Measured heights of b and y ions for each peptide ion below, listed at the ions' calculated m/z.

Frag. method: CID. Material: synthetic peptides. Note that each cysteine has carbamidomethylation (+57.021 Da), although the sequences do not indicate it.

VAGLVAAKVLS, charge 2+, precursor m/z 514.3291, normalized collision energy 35
ion 928.5826: 20 y10
ion 922.6084: 470 b10
ion 857.5455: 190 y9
ion 809.5244: 920 b9
ion 800.5240: 60 y8
ion 710.4559: 120 b8
ion 687.4399: 810 y7
ion 588.3715: 1000 y6
ion 582.3610: 340 b7
ion 517.3344: 10 y5
ion 464.7949: 50 y10++
ion 461.8078: 700 b10++
ion 446.2973: 290 y4
ion 440.2867: 760 b5
ion 429.2764: 90 y9++
ion 405.2658: 170 b9++
ion 400.7657: 70 y8++
ion 355.7316: 170 b8++
ion 344.2236: 30 y7++
ion 341.2183: 480 b4
ion 318.2024: 40 y3
ion 294.6894: 30 y6++
ion 259.1708: 20 y5++
ion 228.1343: 130 b3
ion 219.1339: 150 y2
ion 171.1128: 60 b2

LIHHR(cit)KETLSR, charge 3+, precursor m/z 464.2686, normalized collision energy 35
ion 733.4203: 80 y6
ion 639.3573: 30 y10++
ion 605.3253: 110 y5
ion 582.8152: 240 y9++
ion 565.3275: 20 b9++
ion 514.2858: 130 y8++
ion 508.7854: 20 b8++
ion 501.2932: 40 b4
ion 476.2827: 70 y4
ion 458.2616: 1000 b7++
ion 445.7563: 120 y7++
ion 393.7403: 50 b6++
ion 375.2350: 110 y3
ion 367.2138: 280 y6++
ion 364.2343: 50 b3
ion 262.1510: 20 y2
ion 227.1754: 40 b2

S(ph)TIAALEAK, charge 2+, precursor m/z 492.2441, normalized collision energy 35
ion 837.3754: 60 b8
ion 816.4825: 20 y8
ion 766.3383: 150 b7
ion 715.4349: 210 y7
ion 637.2957: 100 b6
ion 602.3508: 1000 y6
ion 531.3137: 580 y5
ion 524.2116: 160 b5
ion 460.2766: 550 y4
ion 453.1745: 290 b4
ion 408.7449: 20 y8++
ion 382.1374: 630 b3
ion 358.2211: 60 y7++
ion 347.1925: 310 y3
ion 269.0533: 60 b2
ion 266.1605: 30 y5++
ion 218.1499: 180 y2
ion 147.1128: 40 y1